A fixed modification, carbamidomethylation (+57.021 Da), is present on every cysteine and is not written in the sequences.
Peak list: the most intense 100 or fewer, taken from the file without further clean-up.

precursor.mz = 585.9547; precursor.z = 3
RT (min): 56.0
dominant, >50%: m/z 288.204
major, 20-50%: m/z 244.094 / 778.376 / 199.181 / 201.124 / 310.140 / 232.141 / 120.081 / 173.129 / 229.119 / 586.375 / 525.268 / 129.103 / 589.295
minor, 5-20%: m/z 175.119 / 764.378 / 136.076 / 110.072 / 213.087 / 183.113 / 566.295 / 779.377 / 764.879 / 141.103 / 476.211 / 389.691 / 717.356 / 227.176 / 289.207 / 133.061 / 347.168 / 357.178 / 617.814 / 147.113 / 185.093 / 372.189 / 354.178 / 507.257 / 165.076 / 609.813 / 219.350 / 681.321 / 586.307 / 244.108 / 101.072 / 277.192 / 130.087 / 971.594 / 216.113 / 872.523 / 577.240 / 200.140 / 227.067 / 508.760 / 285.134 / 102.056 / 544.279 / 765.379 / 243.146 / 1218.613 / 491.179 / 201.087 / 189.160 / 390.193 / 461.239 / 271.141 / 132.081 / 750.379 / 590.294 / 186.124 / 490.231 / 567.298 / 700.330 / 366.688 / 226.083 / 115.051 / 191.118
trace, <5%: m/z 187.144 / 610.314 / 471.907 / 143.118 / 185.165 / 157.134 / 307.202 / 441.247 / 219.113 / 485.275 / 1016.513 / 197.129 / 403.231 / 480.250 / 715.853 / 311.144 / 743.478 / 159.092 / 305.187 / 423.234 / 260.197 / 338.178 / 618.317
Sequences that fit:
1. IDPPDPTK(+114.04)PDYDIR - firm
Modifications: a diglycine remnant of ubiquitin on K8 | Precursor mass error: -3.0 ppm | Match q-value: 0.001 | Taxon: Homo sapiens | Order taken from the database: I1-D2, P4-D5, P6-K8
Labelled peaks: 136.076 = Y immonium, 175.119 = y1, 201.124 = a2, 229.119 = b2, 288.204 = y2, 289.207 = y2 isotope, 310.140 = internal-DPP, 311.144 = internal-DPP isotope, 389.691 = y6++, 390.193 = y6++ isotope, 403.231 = y3, 423.234 = internal-PTK(+114.04)-H2O, 441.247 = internal-PTK(+114.04), 491.179 = internal-PDYD, 566.295 = y4, 567.298 = y4 isotope, 609.813 = y9++, 610.314 = y9++ isotope, 681.321 = y5, 715.853 = y11++, 750.379 = internal-PPDPTK(+114.04), 764.378 = y12++, 764.879 = y12++ isotope, 765.379 = y12++ 2nd isotope, 778.376 = y6, 779.377 = y6 isotope, 1218.613 = y9

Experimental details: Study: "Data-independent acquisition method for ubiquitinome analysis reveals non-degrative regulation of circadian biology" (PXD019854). Sample origin: Homo sapiens. Sample conditions: strain: U2OS; material: cells; treatment: MG132 (proteasome inhibitor); dose: 10 µM; time: 4 h; medium: DMEM with 10% fetal bovine serum; extract: diGly (K-ε-GG) antibody enrichment; fraction: pool P2. enzyme=trypsin. MS2 spectra: HCD, acquired on Q Exactive.